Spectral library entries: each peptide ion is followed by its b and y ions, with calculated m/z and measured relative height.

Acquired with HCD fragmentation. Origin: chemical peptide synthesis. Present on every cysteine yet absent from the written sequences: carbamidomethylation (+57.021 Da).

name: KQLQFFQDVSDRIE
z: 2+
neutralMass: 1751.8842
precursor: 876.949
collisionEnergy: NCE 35
peakList:
- mz: 148.060
  intensity: 9
  assignment: "y1"
- mz: 257.161
  intensity: 35
  assignment: "b2"
- mz: 261.145
  intensity: 10
  assignment: "y2"
- mz: 370.245
  intensity: 36
  assignment: "b3"
- mz: 417.246
  intensity: 89
  assignment: "y3"
- mz: 498.303
  intensity: 7
  assignment: "b4"
- mz: 518.267
  intensity: 2
  assignment: "b8^2"
- mz: 532.273
  intensity: 14
  assignment: "y4"
- mz: 619.305
  intensity: 47
  assignment: "y5"
- mz: 645.372
  intensity: 12
  assignment: "b5"
- mz: 718.373
  intensity: 100
  assignment: "y6"
- mz: 746.881
  intensity: 12
  assignment: "b12^2"
- mz: 792.440
  intensity: 9
  assignment: "b6"
- mz: 803.423
  intensity: 4
  assignment: "b13^2"
- mz: 812.902
  intensity: 4
  assignment: "y13^2"
- mz: 833.400
  intensity: 52
  assignment: "y7"
- mz: 920.499
  intensity: 4
  assignment: "b7"
- mz: 961.458
  intensity: 49
  assignment: "y8"
- mz: 1035.526
  intensity: 10
  assignment: "b8"
- mz: 1108.527
  intensity: 98
  assignment: "y9"
- mz: 1134.594
  intensity: 4
  assignment: "b9"
- mz: 1255.595
  intensity: 86
  assignment: "y10"
- mz: 1383.654
  intensity: 40
  assignment: "y11"
- mz: 1496.738
  intensity: 26
  assignment: "y12"

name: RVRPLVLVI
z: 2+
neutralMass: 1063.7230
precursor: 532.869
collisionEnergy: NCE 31
peakList:
- mz: 132.102
  intensity: 14
  assignment: "y1"
- mz: 231.170
  intensity: 23
  assignment: "y2"
- mz: 311.711
  intensity: 5
  assignment: "b5^2"
- mz: 361.245
  intensity: 24
  assignment: "b6^2"
- mz: 412.278
  intensity: 9
  assignment: "b3"
- mz: 417.787
  intensity: 100
  assignment: "b7^2"
- mz: 467.321
  intensity: 86
  assignment: "b8^2"
- mz: 653.460
  intensity: 5
  assignment: "y6"
- mz: 721.483
  intensity: 6
  assignment: "b6"
- mz: 834.567
  intensity: 11
  assignment: "b7"
- mz: 908.629
  intensity: 8
  assignment: "y8"

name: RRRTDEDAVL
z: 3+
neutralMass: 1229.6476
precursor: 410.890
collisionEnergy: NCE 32
peakList:
- mz: 132.102
  intensity: 35
  assignment: "y1"
- mz: 231.170
  intensity: 3
  assignment: "y2"
- mz: 235.159
  intensity: 4
  assignment: "b3^2"
- mz: 343.196
  intensity: 17
  assignment: "b5^2"
- mz: 407.718
  intensity: 9
  assignment: "b6^2"
- mz: 465.231
  intensity: 100
  assignment: "b7^2"
- mz: 500.750
  intensity: 83
  assignment: "b8^2"
- mz: 550.284
  intensity: 17
  assignment: "b9^2"

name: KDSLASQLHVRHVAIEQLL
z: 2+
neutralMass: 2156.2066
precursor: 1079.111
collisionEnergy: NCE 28
peakList:
- mz: 736.410
  intensity: 3
  assignment: "b13^2"
- mz: 771.929
  intensity: 5
  assignment: "b14^2"
- mz: 828.471
  intensity: 8
  assignment: "b15^2"
- mz: 892.992
  intensity: 8
  assignment: "b16^2"
- mz: 957.021
  intensity: 14
  assignment: "b17^2"
- mz: 957.550
  intensity: 11
  assignment: "y17^2"
- mz: 980.516
  intensity: 1
  assignment: "b9"
- mz: 1013.563
  intensity: 15
  assignment: "b18^2"
- mz: 1015.063
  intensity: 1
  assignment: "y18^2"
- mz: 1079.584
  intensity: 100
  assignment: "b10"
- mz: 1177.705
  intensity: 1
  assignment: "y10"
- mz: 1314.764
  intensity: 1
  assignment: "y11"

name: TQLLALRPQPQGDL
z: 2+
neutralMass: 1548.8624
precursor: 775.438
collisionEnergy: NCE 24
peakList:
- mz: 132.102
  intensity: 3
  assignment: "y1"
- mz: 230.114
  intensity: 89
  assignment: "b2"
- mz: 247.129
  intensity: 2
  assignment: "y2"
- mz: 304.150
  intensity: 2
  assignment: "y3"
- mz: 343.198
  intensity: 70
  assignment: "b3"
- mz: 432.209
  intensity: 2
  assignment: "y4"
- mz: 456.282
  intensity: 22
  assignment: "b4"
- mz: 511.311
  intensity: 2
  assignment: "b9^2"
- mz: 527.319
  intensity: 20
  assignment: "b5"
- mz: 529.262
  intensity: 100
  assignment: "y5"
- mz: 559.838
  intensity: 2
  assignment: "b10^2"
- mz: 604.343
  intensity: 1
  assignment: "y11^2"
- mz: 623.867
  intensity: 11
  assignment: "b11^2"
- mz: 640.403
  intensity: 12
  assignment: "b6"
- mz: 652.378
  intensity: 7
  assignment: "b12^2"
- mz: 657.320
  intensity: 2
  assignment: "y6"
- mz: 660.885
  intensity: 6
  assignment: "y12^2"
- mz: 709.891
  intensity: 12
  assignment: "b13^2"
- mz: 754.373
  intensity: 51
  assignment: "y7"
- mz: 796.504
  intensity: 78
  assignment: "b7"
- mz: 910.474
  intensity: 38
  assignment: "y8"
- mz: 1021.615
  intensity: 78
  assignment: "b9"
- mz: 1023.558
  intensity: 36
  assignment: "y9"
- mz: 1094.595
  intensity: 51
  assignment: "y10"
- mz: 1118.668
  intensity: 1
  assignment: "b10"
- mz: 1207.679
  intensity: 38
  assignment: "y11"
- mz: 1246.727
  intensity: 4
  assignment: "b11"
- mz: 1303.748
  intensity: 3
  assignment: "b12"
- mz: 1320.763
  intensity: 37
  assignment: "y12"

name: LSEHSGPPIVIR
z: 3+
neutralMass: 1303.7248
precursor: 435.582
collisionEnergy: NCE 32
peakList:
- mz: 175.119
  intensity: 31
  assignment: "y1"
- mz: 194.139
  intensity: 1
  assignment: "y3^2"
- mz: 201.123
  intensity: 3
  assignment: "b2"
- mz: 288.203
  intensity: 21
  assignment: "y2"
- mz: 299.208
  intensity: 7
  assignment: "y5^2"
- mz: 306.143
  intensity: 4
  assignment: "b6^2"
- mz: 347.734
  intensity: 7
  assignment: "y6^2"
- mz: 354.669
  intensity: 20
  assignment: "b7^2"
- mz: 387.271
  intensity: 91
  assignment: "y3"
- mz: 403.196
  intensity: 5
  assignment: "b8^2"
- mz: 467.225
  intensity: 4
  assignment: "b4"
- mz: 488.290
  intensity: 16
  assignment: "y9^2"
- mz: 500.355
  intensity: 42
  assignment: "y4"
- mz: 554.257
  intensity: 2
  assignment: "b5"
- mz: 596.328
  intensity: 10
  assignment: "y11^2"
- mz: 597.408
  intensity: 100
  assignment: "y5"
- mz: 611.278
  intensity: 44
  assignment: "b6"
- mz: 694.461
  intensity: 11
  assignment: "y6"
- mz: 708.331
  intensity: 9
  assignment: "b7"
- mz: 751.482
  intensity: 16
  assignment: "y7"
- mz: 805.384
  intensity: 1
  assignment: "b8"
- mz: 838.515
  intensity: 21
  assignment: "y8"
- mz: 918.468
  intensity: 2
  assignment: "b9"
- mz: 975.573
  intensity: 1
  assignment: "y9"

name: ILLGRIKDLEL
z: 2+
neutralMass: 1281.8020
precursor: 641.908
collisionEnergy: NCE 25
peakList:
- mz: 132.102
  intensity: 17
  assignment: "y1"
- mz: 227.175
  intensity: 49
  assignment: "b2"
- mz: 261.145
  intensity: 7
  assignment: "y2"
- mz: 374.229
  intensity: 15
  assignment: "y3"
- mz: 455.298
  intensity: 9
  assignment: "b8^2"
- mz: 511.840
  intensity: 21
  assignment: "b9^2"
- mz: 528.824
  intensity: 31
  assignment: "y9^2"
- mz: 576.361
  intensity: 100
  assignment: "b10^2"
- mz: 585.366
  intensity: 64
  assignment: "y10^2"
- mz: 794.561
  intensity: 31
  assignment: "b7"
- mz: 943.557
  intensity: 25
  assignment: "y8"
- mz: 1056.641
  intensity: 56
  assignment: "y9"